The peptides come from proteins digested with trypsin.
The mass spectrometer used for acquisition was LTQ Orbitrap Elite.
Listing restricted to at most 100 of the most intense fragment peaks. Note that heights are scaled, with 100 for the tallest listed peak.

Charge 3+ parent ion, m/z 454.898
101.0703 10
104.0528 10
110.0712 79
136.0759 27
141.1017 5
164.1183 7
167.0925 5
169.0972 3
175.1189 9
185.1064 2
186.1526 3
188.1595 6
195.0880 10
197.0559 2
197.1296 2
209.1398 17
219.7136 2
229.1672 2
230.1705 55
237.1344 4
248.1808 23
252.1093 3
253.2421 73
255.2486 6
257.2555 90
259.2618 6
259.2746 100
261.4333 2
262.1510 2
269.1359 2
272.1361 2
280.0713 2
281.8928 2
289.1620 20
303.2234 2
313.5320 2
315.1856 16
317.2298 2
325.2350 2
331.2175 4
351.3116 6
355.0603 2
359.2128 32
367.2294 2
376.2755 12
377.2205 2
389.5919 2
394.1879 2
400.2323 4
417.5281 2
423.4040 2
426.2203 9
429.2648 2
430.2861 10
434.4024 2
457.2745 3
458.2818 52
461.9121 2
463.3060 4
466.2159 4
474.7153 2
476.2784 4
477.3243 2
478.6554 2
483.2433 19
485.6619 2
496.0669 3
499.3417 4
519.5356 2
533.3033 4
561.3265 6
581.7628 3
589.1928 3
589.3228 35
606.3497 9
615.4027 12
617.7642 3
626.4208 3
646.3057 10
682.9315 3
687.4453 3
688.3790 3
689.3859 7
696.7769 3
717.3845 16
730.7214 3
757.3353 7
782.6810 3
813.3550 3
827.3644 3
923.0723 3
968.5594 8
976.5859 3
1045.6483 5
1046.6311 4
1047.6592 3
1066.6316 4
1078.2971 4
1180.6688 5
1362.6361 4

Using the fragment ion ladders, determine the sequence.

A precursor at m/z 454.898 with charge 3+ means a neutral mass of 1361.672 Da.

Take water plus a proton (19.018) as the start and read the y series from the C-terminus:
y1 175.1189: +156.1011 = R
y(n) 289.1620: +114.0431 = a gap consistent with N, or G + G
y(n) 426.2203: +137.0583 = H
y(n) 483.2433: +57.0230 = G
y(n) 646.3057: +163.0624 = Y
Last y ion to MH+: 716.37 = a gap of unknown composition

b series from the N-terminal end, starting value H+ (1.007):
b1 359.2128: +358.2055 = E with the terminal +229.16
b2 458.2818: +99.0690 = V
b3 589.3228: +131.0410 = M
b4 717.3845: +128.0617 = Q

Putting the steps together: [+229.1629]-EVMQYGH[114.0431]R. This is not a full sequence.

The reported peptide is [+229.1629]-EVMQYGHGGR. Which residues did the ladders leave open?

Gap 114.0431 -> GG (114.043)
The whole peptide comes to 1361.671 Da, against 1361.672 measured.

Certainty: 99%
Ion assignments: {"175.1189": "y1", "289.1620": "y3", "426.2203": "y4", "483.2433": "y5", "646.3057": "y6", "359.2128": "b1", "458.2818": "b2", "589.3228": "b3", "717.3845": "b4", "272.1361": "y3-NH3", "466.2159": "y5-NH3", "757.3353": "y7-NH3", "331.2175": "a1", "430.2861": "a2", "561.3265": "a3", "689.3859": "a4", "252.1093": "int. GHG", "101.0703": "imm Q", "104.0528": "imm M", "110.0712": "imm H", "136.0759": "imm Y", "230.1705": "whole tag"}